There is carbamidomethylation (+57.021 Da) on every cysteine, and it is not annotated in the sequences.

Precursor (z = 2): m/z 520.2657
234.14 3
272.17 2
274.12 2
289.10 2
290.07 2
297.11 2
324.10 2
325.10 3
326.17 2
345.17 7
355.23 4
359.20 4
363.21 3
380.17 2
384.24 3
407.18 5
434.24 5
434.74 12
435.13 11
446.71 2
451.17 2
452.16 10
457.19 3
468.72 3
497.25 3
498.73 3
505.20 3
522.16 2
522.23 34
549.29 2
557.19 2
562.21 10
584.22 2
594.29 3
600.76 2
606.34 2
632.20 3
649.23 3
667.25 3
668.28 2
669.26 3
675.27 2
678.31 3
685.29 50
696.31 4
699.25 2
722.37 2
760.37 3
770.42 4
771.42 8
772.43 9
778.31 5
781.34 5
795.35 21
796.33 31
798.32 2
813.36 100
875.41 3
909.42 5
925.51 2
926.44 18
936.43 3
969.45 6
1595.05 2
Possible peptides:
1. LIQYCQSK - 99%
Modifications: only the fixed ones; Elemental formula: C45H74N12O14S; Error: +0.0 ppm; Intensity explained: 62%; Backbone bonds with an ion: 4 of 7; Source protein: Aldo-keto reductase family 1 member B1 (AKR1B1, P15121); Position in protein: 196-203; Neutral mass: 1038.517 Da
Fragment ions:
- internal CQ, 289.10
- y3-NH3, 345.17
- b3, 355.23
- y6^2, 407.18
- internal QYC, 452.16
- y4, 522.23
- y5, 685.29
- y6-H2O, 795.35
- y6-NH3, 796.33
- y6, 813.36
- b7-H2O, 875.41
- y7-NH3, 909.42
- y7, 926.44

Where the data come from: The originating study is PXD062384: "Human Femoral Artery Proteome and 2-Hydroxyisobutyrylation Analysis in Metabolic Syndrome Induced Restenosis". organism=Homo sapiens. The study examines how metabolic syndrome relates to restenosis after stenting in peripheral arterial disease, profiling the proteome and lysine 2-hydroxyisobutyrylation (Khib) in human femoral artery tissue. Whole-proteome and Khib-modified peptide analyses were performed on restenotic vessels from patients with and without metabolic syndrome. Proteolytic enzyme: trypsin. The spectra were recorded on timsTOF Pro. These are deconvoluted peaks, so an ion of higher charge, the precursor included, can appear at its 1+ m/z.